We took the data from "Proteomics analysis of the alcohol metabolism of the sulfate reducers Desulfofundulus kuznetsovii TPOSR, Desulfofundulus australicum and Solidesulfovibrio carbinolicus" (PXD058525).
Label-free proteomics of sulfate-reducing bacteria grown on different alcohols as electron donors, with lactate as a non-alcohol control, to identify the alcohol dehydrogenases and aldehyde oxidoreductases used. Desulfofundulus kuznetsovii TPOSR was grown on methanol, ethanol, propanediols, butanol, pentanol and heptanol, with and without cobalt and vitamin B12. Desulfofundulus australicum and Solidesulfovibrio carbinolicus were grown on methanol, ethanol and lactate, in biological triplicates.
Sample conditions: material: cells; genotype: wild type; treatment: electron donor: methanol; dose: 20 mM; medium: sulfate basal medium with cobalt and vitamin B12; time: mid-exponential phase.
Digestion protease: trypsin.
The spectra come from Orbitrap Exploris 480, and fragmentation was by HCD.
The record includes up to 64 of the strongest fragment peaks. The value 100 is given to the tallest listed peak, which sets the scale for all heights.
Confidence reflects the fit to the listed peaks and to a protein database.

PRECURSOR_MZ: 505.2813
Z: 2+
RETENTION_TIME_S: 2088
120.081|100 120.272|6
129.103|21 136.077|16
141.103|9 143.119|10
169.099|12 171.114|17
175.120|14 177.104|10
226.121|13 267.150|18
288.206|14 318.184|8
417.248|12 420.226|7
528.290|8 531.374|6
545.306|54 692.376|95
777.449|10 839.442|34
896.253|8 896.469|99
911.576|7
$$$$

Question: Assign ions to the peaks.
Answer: 175.120 y1, 288.206 y2, 417.248 y3, 545.306 y4, 692.376 y5, 839.442 y6, 420.226 y6 2+, 896.469 y7, 171.114 b2, 318.184 b3, 143.119 a2, 120.081 immonium F

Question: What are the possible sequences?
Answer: LGFFQELR
Confidence: 99%
Runners-up: none found

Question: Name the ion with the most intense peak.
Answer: m/z 120.081 is due to immonium F, that is, the immonium ion of phenylalanine.

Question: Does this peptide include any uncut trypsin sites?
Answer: Missed sites: 0.